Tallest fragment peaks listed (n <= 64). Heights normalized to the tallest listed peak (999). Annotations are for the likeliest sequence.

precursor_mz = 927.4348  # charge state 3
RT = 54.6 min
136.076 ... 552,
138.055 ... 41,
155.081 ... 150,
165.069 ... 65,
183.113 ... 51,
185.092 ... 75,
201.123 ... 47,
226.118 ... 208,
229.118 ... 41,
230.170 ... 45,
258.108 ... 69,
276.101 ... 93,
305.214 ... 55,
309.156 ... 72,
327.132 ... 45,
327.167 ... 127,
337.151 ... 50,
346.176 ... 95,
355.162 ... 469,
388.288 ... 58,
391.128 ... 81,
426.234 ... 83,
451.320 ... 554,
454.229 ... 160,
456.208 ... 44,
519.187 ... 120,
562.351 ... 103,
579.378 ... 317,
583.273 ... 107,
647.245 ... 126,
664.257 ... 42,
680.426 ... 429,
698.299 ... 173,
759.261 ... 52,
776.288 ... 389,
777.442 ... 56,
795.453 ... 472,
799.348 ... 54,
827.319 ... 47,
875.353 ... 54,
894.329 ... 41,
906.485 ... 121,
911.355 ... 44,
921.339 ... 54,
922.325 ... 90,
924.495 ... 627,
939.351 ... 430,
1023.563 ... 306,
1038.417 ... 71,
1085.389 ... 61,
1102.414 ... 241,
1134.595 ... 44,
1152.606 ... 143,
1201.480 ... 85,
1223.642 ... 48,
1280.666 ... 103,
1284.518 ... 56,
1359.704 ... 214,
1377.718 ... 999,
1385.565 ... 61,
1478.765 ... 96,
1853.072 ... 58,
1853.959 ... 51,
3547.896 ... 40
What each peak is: 136.076 is imm(Y) | 155.081 is internal-PG | 183.113 is internal-VT-18 | 201.123 is internal-VT | 226.118 is internal-PGA | 229.118 is internal-EV | 258.108 is internal-QE | 276.101 is b(2) | 305.214 is cleaved tag | 327.132 is b(3)-64 | 327.167 is internal-TPGA | 355.162 is internal-PGAE | 391.128 is b(3) | 451.320 is y(1) | 454.229 is internal-PGAEV | 519.187 is b(4) | 562.351 is y(2)-17 | 579.378 is y(2) | 583.273 is internal-PGAEVE | 647.245 is b(5) | 680.426 is y(3) | 759.261 is b(6)-17 | 776.288 is b(6) | 777.442 is y(4)-18 | 795.453 is y(4) | 875.353 is b(7)-64 | 906.485 is y(5)-18 | 911.355 is a(7) | 921.339 is b(7)-18 | 922.325 is b(7)-17 | 924.495 is y(5) | 939.351 is b(7) | 1023.563 is y(6) | 1038.417 is b(8)-64 | 1085.389 is b(8)-17 | 1102.414 is b(8) | 1134.595 is y(7)-18 | 1152.606 is y(7) | 1201.480 is b(9) | 1223.642 is y(8) | 1280.666 is y(9) | 1284.518 is b(10)-18 | 1359.704 is y(10)-18 | 1377.718 is y(10) | 1385.565 is b(11)-18 | 1478.765 is y(11)
Shortlist:
  M[+15.9949]QDQQEYYVTTPGAEVEDTQK[+304.2071], 99%
Formula: C112[13C]7H183N27[15N]2O45S
Explained intensity: 89%
Bond coverage: 19 of 20
Order not fixed by the main ion series: M1-Q2

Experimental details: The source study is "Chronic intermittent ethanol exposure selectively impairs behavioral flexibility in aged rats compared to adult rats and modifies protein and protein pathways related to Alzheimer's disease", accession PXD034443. Organism: Rattus norvegicus. Experimental condition: material: hippocampus; time: young adult (8 weeks old at start); tmt mix: ethanol gavage and water gavage rats; fraction: 24. The protein sample was treated with trypsin for digestion. Measurements were performed with Q Exactive HF as the instrument.